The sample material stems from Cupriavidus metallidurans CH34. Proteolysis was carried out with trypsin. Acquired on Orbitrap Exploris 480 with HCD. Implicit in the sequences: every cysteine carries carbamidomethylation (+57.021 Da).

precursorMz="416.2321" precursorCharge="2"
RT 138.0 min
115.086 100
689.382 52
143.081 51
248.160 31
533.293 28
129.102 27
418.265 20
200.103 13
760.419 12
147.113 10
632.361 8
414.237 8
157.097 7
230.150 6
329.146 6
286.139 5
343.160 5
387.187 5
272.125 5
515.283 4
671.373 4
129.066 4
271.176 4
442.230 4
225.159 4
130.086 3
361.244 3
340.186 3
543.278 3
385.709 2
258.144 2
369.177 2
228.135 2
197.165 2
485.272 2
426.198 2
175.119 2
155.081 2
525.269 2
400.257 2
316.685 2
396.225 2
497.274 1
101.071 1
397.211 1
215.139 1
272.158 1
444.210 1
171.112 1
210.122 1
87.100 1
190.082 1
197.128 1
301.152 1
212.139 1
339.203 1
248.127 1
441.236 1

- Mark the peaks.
  101.071,AG-CO internal
115.086,a2
129.066,AG internal
129.102,y1-H2O
130.086,y1-NH3
143.081,b2
147.113,y1
157.097,GV internal
171.112,GL internal
197.128,LT-H2O internal
200.103,b3
215.139,LT internal
228.135,AGV internal
230.150,y2-H2O
248.160,y2
258.144,y5-H2O++
272.125,GVD internal
272.158,GLT internal
286.139,DGL internal
316.685,y6++
329.146,GVDG internal
343.160,AGVD internal
361.244,y3
387.187,DGLT internal
400.257,y4-H2O
418.265,y4
515.283,y5-H2O
533.293,y5
632.361,y6
671.373,y7-H2O
689.382,y7
760.419,y8

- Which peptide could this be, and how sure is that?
  AAGVDGLTK (confidence 99%)

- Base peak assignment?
  m/z 115.086, ion a2, the first 2 residues (AA), charge 1+, minus CO.

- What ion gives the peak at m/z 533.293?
  The ion y5 gives the peak at m/z 533.293; it corresponds to the last 5 residues (DGLTK), charge 1+.

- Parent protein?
  Histone-like DNA-binding protein (HU) (hup, Q1LHG6), residues 11 to 19.